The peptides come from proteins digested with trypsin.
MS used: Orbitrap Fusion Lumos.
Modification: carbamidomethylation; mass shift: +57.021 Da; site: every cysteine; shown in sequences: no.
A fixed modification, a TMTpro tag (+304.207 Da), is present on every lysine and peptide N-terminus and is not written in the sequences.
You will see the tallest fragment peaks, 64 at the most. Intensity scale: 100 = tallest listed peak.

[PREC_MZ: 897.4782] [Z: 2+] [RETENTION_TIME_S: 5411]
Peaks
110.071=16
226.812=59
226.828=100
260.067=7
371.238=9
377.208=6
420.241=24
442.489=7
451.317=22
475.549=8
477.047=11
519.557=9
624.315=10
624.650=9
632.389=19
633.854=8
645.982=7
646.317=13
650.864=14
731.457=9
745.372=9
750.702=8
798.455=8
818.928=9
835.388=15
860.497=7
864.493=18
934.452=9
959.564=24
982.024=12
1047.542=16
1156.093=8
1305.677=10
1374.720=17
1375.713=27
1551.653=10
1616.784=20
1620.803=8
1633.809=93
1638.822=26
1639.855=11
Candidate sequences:
1. DWNDVIWAITTR (confidence 0.90)
Modified residues: only the fixed ones; Chemical formula: C76[13C]7H125N19[15N]2O23; Theoretical neutral mass: 1792.9433 Da; Error: -0.8 ppm; Share of listed intensity explained: 19%; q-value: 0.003; Precursor neutral mass: 1792.942 Da; Residues whose order the peaks leave open: W2-D4, W7-R12
Annotated peaks: 1375.713 y11 iso1 | 420.241 b1 | 959.564 y8 | 1374.720 y11 | 1047.542 b6 | 835.388 b4 | 934.452 b5 | 860.497 y7
Another precursor seems to contribute: DLVVHPGAGNPDGTVLNALLHYYPPIADVPR (4+, m/z 896.98): 371.238 y3 | 632.389 b3 | 731.457 b4 | 864.493 y8